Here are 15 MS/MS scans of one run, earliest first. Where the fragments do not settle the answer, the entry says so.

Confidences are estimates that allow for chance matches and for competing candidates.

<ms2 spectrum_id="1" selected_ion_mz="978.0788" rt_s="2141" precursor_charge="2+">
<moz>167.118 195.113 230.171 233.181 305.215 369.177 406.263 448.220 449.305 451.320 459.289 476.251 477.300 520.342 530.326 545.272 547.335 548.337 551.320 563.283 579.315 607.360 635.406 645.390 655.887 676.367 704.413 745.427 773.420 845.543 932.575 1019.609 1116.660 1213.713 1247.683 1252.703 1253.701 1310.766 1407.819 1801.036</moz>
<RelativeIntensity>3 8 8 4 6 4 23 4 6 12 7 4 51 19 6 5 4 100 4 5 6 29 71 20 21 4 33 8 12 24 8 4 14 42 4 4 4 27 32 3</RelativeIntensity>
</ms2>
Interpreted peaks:
167.118 internal-PP-CO
195.113 internal-PP
305.215 whole tag
369.177 internal-PPSS
406.263 b1
449.305 a2
451.320 y1
459.289 b2-H2O
476.251 internal-PPPPS
477.300 b2
520.342 a3
530.326 b3-H2O
548.337 b3
563.283 internal-PPPPSS
579.315 internal-PPSSPL
607.360 y9(2+)
635.406 y3
645.390 b4
655.887 y10(2+)
704.413 y11(2+)
845.543 y5
932.575 y6
1019.609 y7
1116.660 y8
1213.713 y9
1310.766 y10
1407.819 y11
Peptide candidates:
  (tmtpro)-TAAPPPPSSPLPSK(tmtpro) (confidence 99%)
Calculated monoisotopic mass: 1954.1385 Da
Share of listed intensity explained: 89%
Protein's organism: Homo sapiens
Residues the ladder does not order: P10-L11, P12-S13

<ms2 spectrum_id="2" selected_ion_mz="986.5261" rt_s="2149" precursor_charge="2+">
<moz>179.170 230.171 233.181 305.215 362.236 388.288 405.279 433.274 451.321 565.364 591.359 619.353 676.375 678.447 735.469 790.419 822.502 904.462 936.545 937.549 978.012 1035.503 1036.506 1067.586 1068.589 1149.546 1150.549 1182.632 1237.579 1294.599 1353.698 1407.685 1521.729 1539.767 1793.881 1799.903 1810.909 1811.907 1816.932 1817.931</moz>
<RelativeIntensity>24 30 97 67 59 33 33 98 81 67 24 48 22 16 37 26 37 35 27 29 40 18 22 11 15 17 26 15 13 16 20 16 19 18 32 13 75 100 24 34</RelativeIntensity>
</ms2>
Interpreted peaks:
305.215 whole tag
362.236 b1
405.279 a2
433.274 b2
451.321 y1
565.364 y2
591.359 a3
619.353 b3
676.375 b4
678.447 y3
735.469 y4
790.419 b5
822.502 y5
904.462 b6
936.545 y6
937.549 y6+i
1035.503 b7
1036.506 b7+i
1067.586 y7
1068.589 y7+i
1149.546 b8
1150.549 b8+i
Peptide candidates:
  (tmtpro)-GAWGNNMNSGLNK(tmtpro) isolated at M+1 (confidence 99%)
Calculated monoisotopic mass: 1970.0289 Da
Share of listed intensity explained: 57%
Protein's organism: Homo sapiens
Residues the ladder does not order: none

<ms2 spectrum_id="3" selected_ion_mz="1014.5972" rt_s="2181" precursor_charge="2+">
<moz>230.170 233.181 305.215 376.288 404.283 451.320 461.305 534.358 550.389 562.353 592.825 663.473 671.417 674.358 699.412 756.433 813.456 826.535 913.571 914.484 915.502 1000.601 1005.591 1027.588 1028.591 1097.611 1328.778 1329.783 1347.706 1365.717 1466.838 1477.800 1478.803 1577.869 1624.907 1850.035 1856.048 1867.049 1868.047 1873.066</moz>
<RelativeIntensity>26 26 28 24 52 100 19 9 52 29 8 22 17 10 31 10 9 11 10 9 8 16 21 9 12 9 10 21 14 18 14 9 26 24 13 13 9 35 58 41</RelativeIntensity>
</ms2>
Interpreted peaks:
305.215 whole tag
376.288 a1
404.283 b1
451.320 y1
461.305 b2
534.358 a3
550.389 y2
562.353 b3
663.473 y3
671.417 a4
699.412 b4
756.433 b5
813.456 b6
826.535 y4
913.571 y5
1000.601 y6
1027.588 b8
1028.591 b8+i
1328.778 y10
1329.783 y10+i
1477.800 b12
1478.803 b12+i
Peptide candidates:
  (tmtpro)-VGTHGGTLSSYIVK(tmtpro) isolated at M+1 (confidence 99%)
Calculated monoisotopic mass: 2026.1708 Da
Share of listed intensity explained: 60%
Protein's organism: Homo sapiens
Residues the ladder does not order: T7-L8

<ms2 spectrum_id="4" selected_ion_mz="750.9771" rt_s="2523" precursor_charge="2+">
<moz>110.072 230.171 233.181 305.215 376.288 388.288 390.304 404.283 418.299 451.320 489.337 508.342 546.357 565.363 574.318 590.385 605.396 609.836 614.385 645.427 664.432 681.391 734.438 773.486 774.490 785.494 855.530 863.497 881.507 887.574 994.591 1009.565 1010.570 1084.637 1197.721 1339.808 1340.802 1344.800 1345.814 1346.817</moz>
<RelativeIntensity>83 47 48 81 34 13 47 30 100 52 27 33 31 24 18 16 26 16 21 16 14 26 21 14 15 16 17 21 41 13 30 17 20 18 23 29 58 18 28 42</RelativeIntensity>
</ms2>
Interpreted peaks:
305.215 whole tag
390.304 a1
418.299 b1
451.320 y1
546.357 b2
614.385 y2
645.427 b3
773.486 b5
774.490 b5+i
855.530 y5
Peptide candidates:
  (tmtpro)-IQVAGIYK(tmtpro) isolated at M+1 (confidence 99%)
Calculated monoisotopic mass: 1498.9368 Da
Share of listed intensity explained: 32%
Protein's organism: Homo sapiens
Residues the ladder does not order: A4-G5

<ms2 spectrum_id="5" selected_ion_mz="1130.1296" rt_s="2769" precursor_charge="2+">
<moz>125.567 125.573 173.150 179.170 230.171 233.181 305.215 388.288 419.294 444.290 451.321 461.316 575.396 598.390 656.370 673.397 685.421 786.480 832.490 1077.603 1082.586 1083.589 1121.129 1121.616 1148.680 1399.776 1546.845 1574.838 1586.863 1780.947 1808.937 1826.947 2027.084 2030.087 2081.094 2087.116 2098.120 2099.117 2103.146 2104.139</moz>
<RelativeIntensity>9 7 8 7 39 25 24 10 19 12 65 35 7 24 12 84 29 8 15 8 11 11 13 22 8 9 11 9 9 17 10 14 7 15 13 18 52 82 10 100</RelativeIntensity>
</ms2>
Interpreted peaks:
305.215 whole tag
451.321 y1
461.316 b1
598.390 y2
656.370 b3-NH3
673.397 b3
685.421 y3
786.480 b4
832.490 y4
1077.603 b6
1082.586 y6
1083.589 y6+i
Peptide candidates:
  (tmtpro)-RPDIYQVSYFSFK(tmtpro) isolated at M+1 (confidence 98%)
Calculated monoisotopic mass: 2257.2392 Da
Share of listed intensity explained: 37%
Protein's organism: Homo sapiens
Residues the ladder does not order: P2-D3, Y5-Q6, S8-Y9

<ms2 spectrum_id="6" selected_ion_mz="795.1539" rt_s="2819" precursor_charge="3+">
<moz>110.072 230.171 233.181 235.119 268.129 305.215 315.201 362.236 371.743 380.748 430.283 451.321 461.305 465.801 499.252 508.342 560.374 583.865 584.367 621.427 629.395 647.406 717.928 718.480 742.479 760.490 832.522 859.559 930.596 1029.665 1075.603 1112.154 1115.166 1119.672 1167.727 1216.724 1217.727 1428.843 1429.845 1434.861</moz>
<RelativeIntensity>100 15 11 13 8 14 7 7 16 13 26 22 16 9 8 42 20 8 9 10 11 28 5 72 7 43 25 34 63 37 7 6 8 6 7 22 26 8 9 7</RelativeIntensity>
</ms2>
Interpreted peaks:
110.072 imm(H)
235.119 internal-HP
305.215 whole tag
362.236 b1
451.321 y1
461.305 b2
499.252 internal-PSTVN
508.342 y2
560.374 b3
583.865 b9(2+)
584.367 b9(2+)+i
621.427 y3
629.395 b4-H2O
647.406 b4
717.928 y11-H2O(2+)
718.480 y4
742.479 b5-H2O
760.490 b5
832.522 y5
859.559 b6
930.596 b7
1029.665 b8
1119.672 y8
1216.724 y9
1217.727 y9+i
Peptide candidates:
  (tmtpro)-GVVSLVAVHPSTVNPLGK(tmtpro) isolated at M+1 (confidence 99%)
Calculated monoisotopic mass: 2381.4292 Da
Share of listed intensity explained: 80%
Protein's organism: Homo sapiens
Residues the ladder does not order: S11-V13

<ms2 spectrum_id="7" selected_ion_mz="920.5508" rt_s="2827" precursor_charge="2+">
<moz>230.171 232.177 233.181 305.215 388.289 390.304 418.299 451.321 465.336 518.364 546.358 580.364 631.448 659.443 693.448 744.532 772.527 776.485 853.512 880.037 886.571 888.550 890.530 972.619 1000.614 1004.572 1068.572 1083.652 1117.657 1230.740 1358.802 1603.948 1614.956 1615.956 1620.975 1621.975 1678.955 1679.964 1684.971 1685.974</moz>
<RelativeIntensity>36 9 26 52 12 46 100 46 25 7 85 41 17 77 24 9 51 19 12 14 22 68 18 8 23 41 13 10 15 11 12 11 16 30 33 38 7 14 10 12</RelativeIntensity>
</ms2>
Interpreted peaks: -
Peptide candidates: unknown

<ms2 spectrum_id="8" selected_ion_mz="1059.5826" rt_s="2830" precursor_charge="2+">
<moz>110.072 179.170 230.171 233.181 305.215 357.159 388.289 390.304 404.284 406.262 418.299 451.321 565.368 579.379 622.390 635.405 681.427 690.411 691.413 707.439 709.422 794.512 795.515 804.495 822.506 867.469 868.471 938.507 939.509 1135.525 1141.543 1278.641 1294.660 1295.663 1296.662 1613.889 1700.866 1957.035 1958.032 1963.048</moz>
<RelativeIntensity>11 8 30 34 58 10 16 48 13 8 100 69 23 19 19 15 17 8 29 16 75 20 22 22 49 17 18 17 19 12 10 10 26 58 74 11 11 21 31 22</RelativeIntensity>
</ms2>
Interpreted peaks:
305.215 whole tag
357.159 internal-PMQ
390.304 a1
418.299 b1
451.321 y1
565.368 b2
579.379 y2
622.390 b3
681.427 a4
690.411 y3-NH3
691.413 b4-H2O
707.439 y3
709.422 b4
794.512 a5
795.515 a5+i
804.495 b5-H2O
822.506 b5
867.469 y4
868.471 y4+i
938.507 y5
939.509 y5+i
1294.660 y8
1295.663 y8+i
1296.662 y8+2i
Peptide candidates:
  (tmtpro)-IFGSIPMQAC(cam)QQK(tmtpro) isolated at M+2 (confidence 98%)
Calculated monoisotopic mass: 2115.1466 Da
Share of listed intensity explained: 76%
Protein's organism: Homo sapiens
Residues the ladder does not order: P6-Q8

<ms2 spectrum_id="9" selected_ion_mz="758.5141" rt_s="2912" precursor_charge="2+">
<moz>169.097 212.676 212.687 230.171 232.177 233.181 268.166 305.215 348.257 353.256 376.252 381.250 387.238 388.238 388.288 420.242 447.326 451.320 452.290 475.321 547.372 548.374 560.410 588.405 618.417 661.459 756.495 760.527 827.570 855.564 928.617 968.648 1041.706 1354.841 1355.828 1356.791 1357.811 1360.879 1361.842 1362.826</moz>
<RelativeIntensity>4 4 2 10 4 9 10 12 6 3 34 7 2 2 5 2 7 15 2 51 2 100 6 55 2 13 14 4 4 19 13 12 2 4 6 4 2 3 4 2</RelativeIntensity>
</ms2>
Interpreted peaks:
169.097 internal-PA
268.166 internal-PAV
305.215 whole tag
348.257 a1
376.252 b1
381.250 internal-VLPA
447.326 a2
451.320 y1
475.321 b2
548.374 y2
560.410 a3
588.405 b3
661.459 y3
756.495 b5
760.527 y4
827.570 a6
855.564 b6
928.617 y6
968.648 b7
1041.706 y7
Peptide candidates:
  (tmtpro)-AVLPAVIPK(tmtpro) (confidence 99%)
Calculated monoisotopic mass: 1515.0045 Da
Share of listed intensity explained: 84%
Protein's organism: Homo sapiens
Residues the ladder does not order: P4-A5

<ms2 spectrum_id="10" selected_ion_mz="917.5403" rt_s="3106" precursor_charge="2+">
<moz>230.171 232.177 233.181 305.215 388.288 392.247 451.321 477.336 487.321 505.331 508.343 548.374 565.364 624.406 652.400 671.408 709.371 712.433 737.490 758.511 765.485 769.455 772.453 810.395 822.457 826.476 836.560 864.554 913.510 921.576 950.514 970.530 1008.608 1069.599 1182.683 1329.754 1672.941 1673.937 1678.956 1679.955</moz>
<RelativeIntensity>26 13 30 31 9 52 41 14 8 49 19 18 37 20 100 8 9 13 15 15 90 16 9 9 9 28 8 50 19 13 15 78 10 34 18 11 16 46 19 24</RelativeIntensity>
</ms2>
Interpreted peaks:
305.215 whole tag
392.247 b1
451.321 y1
477.336 a2
487.321 b2-H2O
505.331 b2
508.343 y2
565.364 y3
624.406 a3
652.400 b3
712.433 y4
737.490 a4
765.485 b4
769.455 y5
826.476 y6
836.560 a5
864.554 b5
913.510 y7
921.576 b6
970.530 y8
1008.608 b7
1069.599 y9
1182.683 y10
1329.754 y11
Peptide candidates:
  (tmtpro)-SLFLVGSGGFGGK(tmtpro) (confidence 99%)
Calculated monoisotopic mass: 1833.0646 Da
Share of listed intensity explained: 74%
Protein's organism: Homo sapiens
Residues the ladder does not order: none

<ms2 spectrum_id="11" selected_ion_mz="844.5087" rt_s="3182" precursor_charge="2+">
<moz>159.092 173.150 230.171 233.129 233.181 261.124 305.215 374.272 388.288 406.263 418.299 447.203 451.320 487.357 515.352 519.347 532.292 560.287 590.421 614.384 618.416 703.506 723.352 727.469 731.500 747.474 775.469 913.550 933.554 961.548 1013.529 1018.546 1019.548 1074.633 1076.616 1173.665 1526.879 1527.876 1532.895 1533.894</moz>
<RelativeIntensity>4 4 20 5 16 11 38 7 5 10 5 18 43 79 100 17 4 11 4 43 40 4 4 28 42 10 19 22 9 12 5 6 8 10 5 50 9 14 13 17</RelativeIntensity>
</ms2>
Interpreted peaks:
159.092 imm(W)
233.129 internal-PY-CO
261.124 internal-PY
305.215 whole tag
374.272 a1
447.203 internal-PYW
451.320 y1
487.357 a2
515.352 b2
560.287 internal-IPYW
614.384 y2
723.352 internal-PYWLY
727.469 y3
747.474 a4
775.469 b4
913.550 y4
933.554 a5
961.548 b5
1074.633 b6
1076.616 y5
1173.665 y6
Peptide candidates:
  (tmtpro)-PIPYWLYK(tmtpro) (confidence 99%)
Calculated monoisotopic mass: 1686.9994 Da
Share of listed intensity explained: 69%
Protein's organism: Homo sapiens
Residues the ladder does not order: P1-I2

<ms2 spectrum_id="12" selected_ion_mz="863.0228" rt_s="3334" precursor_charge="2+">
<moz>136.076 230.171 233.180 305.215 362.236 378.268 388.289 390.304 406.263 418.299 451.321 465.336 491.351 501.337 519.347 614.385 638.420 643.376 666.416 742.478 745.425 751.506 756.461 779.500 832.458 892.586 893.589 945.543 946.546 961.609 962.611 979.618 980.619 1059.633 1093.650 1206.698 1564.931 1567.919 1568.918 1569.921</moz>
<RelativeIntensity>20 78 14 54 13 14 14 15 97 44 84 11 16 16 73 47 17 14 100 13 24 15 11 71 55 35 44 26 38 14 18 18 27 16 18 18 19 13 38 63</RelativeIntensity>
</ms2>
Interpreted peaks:
136.076 imm(Y)
305.215 whole tag
378.268 a1
406.263 b1
451.321 y1
491.351 a2
501.337 b2-H2O
519.347 b2
614.385 y2
638.420 a3
666.416 b3
745.425 y3
751.506 a4
779.500 b4
832.458 y4
892.586 b5
893.589 b5+i
945.543 y5
946.546 y5+i
961.609 b6-H2O
962.611 b6-H2O+i
979.618 b6
980.619 b6+i
Peptide candidates:
  (tmtpro)-TIFIISMYK(tmtpro) isolated at M+1 (confidence 99%)
Calculated monoisotopic mass: 1723.0239 Da
Share of listed intensity explained: 69%
Protein's organism: Homo sapiens
Residues the ladder does not order: none

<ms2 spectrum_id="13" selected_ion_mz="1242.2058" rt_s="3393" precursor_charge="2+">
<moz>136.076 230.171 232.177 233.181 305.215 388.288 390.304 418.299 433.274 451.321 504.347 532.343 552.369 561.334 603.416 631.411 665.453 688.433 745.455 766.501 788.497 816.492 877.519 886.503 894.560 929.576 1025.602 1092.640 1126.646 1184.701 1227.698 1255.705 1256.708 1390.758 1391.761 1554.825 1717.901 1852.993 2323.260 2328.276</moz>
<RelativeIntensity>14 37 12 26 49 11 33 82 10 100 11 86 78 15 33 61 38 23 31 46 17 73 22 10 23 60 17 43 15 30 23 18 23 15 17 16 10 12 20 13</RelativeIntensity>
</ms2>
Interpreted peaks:
136.076 imm(Y)
305.215 whole tag
390.304 a1
418.299 b1
451.321 y1
504.347 a2
532.343 b2
552.369 y2
603.416 a3
631.411 b3
665.453 y3
688.433 b4
745.455 b5
766.501 y4
788.497 a6
816.492 b6
894.560 y5
929.576 b7
1025.602 y6
1092.640 b8
1126.646 y7
1227.698 y8
1255.705 b9
1256.708 b9+i
1390.758 y9
1391.761 y9+i
Peptide candidates:
  (tmtpro)-LNVGGALYYTTMQTLTK(tmtpro) isolated at M+1 (confidence 99%)
Calculated monoisotopic mass: 2481.3798 Da
Share of listed intensity explained: 81%
Protein's organism: Homo sapiens
Residues the ladder does not order: none

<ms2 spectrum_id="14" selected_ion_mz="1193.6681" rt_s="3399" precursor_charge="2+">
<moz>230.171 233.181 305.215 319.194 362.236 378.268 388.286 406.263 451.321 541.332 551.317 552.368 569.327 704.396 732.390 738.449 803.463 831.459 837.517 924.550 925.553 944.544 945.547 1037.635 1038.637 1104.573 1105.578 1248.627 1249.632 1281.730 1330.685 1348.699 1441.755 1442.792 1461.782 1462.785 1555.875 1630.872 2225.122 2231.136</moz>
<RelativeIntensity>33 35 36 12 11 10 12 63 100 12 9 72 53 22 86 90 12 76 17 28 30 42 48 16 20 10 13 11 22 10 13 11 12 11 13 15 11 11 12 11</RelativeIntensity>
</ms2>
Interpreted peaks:
305.215 whole tag
378.268 a1
406.263 b1
451.321 y1
541.332 a2
551.317 b2-H2O
552.368 y2
569.327 b2
704.396 a3
732.390 b3
738.449 y3
803.463 a4
831.459 b4
837.517 y4
924.550 y5
925.553 y5+i
944.544 b5
945.547 b5+i
1037.635 y6
1038.637 y6+i
1104.573 b6
1105.578 b6+i
1248.627 b8
1249.632 b8+i
Peptide candidates:
  (tmtpro)-TYYVLC(cam)GSVLSVWTK(tmtpro) isolated at M+2 (confidence 99%)
Calculated monoisotopic mass: 2383.3107 Da
Share of listed intensity explained: 79%
Protein's organism: Homo sapiens
Residues the ladder does not order: G7-S8

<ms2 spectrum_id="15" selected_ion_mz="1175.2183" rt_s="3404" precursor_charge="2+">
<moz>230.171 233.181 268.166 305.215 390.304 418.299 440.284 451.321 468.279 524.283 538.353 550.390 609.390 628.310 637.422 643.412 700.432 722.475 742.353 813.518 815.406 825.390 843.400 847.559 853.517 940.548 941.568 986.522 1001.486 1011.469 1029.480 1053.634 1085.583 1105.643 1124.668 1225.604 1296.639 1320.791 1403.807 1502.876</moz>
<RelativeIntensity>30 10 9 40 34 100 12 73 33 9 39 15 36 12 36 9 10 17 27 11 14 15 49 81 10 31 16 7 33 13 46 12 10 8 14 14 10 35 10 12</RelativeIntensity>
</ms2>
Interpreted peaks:
305.215 whole tag
390.304 a1
418.299 b1
451.321 y1
524.283 internal-PQGLQ
550.390 y2
637.422 y3
643.412 b3
700.432 b4
813.518 b5
847.559 y5
853.517 y13(2+)
941.568 b6
Peptide candidates:
  (tmtpro)-LPQGLQYALNVPISVK(tmtpro) isolated at M+1 (confidence 95%)
Calculated monoisotopic mass: 2347.4124 Da
Share of listed intensity explained: 44%
Protein's organism: Homo sapiens
Residues the ladder does not order: P2-Q3, Y7-V11, P12-I13

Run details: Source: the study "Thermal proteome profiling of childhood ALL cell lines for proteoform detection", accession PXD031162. The sample was taken from Homo sapiens. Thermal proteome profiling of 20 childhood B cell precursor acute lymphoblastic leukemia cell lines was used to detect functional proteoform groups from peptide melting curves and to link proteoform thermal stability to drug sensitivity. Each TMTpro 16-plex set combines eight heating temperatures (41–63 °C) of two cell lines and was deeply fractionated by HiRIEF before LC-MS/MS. Recorded for this sample: material: cells; health: childhood B cell precursor acute lymphoblastic leukemia; extract: soluble protein after heat treatment; fraction: 56. The protein sample was treated with trypsin for digestion. Spectra were recorded on Q Exactive HF using HCD fragmentation.